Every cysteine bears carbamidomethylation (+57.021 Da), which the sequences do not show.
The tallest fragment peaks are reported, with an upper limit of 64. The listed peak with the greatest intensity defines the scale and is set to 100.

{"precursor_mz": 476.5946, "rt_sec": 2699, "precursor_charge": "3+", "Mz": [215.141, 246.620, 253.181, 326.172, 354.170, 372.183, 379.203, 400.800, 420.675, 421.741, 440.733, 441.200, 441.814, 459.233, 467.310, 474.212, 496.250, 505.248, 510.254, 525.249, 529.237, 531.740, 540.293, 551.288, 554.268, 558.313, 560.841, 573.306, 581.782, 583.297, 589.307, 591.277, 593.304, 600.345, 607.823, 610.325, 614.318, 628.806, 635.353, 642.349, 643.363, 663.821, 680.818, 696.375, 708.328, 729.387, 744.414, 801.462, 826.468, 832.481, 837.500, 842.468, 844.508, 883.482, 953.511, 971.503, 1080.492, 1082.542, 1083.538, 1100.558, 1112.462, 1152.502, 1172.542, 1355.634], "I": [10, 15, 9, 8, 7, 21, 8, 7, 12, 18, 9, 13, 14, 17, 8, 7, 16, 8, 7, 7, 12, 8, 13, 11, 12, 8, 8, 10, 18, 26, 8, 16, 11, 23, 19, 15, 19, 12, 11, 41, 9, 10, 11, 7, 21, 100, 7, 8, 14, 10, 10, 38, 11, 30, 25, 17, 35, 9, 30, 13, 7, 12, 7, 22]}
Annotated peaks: 642.349 [y6], 729.387 [y7], 842.468 [y8], 421.741 [y8++], 971.503 [y9], 1100.558 [y10], 215.141 [b2], 953.511 [y9-H2O], 1082.542 [y10-H2O], 1083.538 [y10-NH3]
First choice: TLIEELSSLAHSK - 0.99
PTMs: none
Chemical formula: C62H106N16O22
Bonds covered: 6 of 12
Source protein: Predicted oxidoreductase (SAMN05444388_102144, A0A1M5ILV3)
Protein positions: 258-270
Residues the ladder does not order: T1-L2, S8-K13

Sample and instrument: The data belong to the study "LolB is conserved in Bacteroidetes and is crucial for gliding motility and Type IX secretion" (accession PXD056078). The sample is from Flavobacterium johnsoniae. The digest was prepared with trypsin. Acquired on timsTOF Pro.